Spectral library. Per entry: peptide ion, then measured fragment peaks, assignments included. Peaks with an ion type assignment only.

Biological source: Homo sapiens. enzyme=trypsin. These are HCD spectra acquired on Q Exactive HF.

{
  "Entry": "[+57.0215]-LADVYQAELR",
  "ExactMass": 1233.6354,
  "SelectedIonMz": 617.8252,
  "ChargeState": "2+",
  "mass_to_charge": [86.097,136.075,143.118,175.118,214.155,242.150,271.175,288.202,292.128,357.176,417.243,428.251,456.243,488.284,599.318,779.403,878.473,976.464,993.498,1047.506,1064.535],
  "int": [0.04,0.02,1.00,0.07,0.45,0.12,0.01,0.09,0.02,0.24,0.01,0.01,0.03,0.06,0.01,0.30,0.18,0.02,0.55,0.02,0.32],
  "ann": ["imm L/I","imm Y","a_1","y_1","a_2","b_2","y_2-17","y_2","int YQ","b_3","y_3","a_4","b_4","y_4","y_5-17","y_6","y_7","y_8-17","y_8","y_9-17","y_9"]
}
P(correct): 85%

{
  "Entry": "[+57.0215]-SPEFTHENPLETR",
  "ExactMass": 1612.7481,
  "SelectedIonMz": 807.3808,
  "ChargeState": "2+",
  "mass_to_charge": [117.066,120.080,175.119,199.106,212.101,214.118,224.100,227.102,239.113,242.113,259.139,267.107,276.165,277.117,368.152,371.155,374.169,381.151,405.206,475.218,490.230,498.248,518.221,518.297,548.771,591.279,601.262,615.343,619.271,622.304,686.829,712.358,720.323,726.345,728.331,729.385,735.352,738.320,756.327,798.369,798.869,840.421,858.428,885.373,995.485,999.411,1079.510,1096.535,1243.603,1338.583,1354.629,1355.625,1372.647,1469.694],
  "int": [0.15,0.07,0.27,0.05,0.03,0.17,0.09,0.14,0.05,0.63,0.07,0.06,0.78,0.03,0.03,0.20,0.10,0.04,0.09,0.06,0.18,0.19,0.28,0.05,0.10,0.04,0.14,0.60,0.18,0.18,0.06,0.06,0.05,0.09,0.07,0.60,0.72,0.08,0.15,0.26,0.39,0.04,0.71,0.18,1.00,0.18,0.08,0.90,0.48,0.10,0.04,0.04,0.32,0.10],
  "ann": ["a_1","imm F","y_1","int PE-28","int NP","a_2","b_2-18","int PE","int TH","b_2","y_2-17","int HE","y_2","int EF","int THE","b_3","int PEF","int HEN","y_3","int PEFT","a_4","y_8^2","b_4","y_4","y_9^2","a_5","b_5-18","y_5","b_5","y_10^2","y_11^2","y_6-17","b_12^2","y_12-18^2","a_6","y_6","y_12^2","b_6-18","b_6","precursor-18^2","precursor-17^2","y_7-18","y_7","b_7","y_8","b_8","y_9-17","y_9","y_10","b_11","y_11-18","y_11-17","y_11","y_12"]
}
P(correct): 85%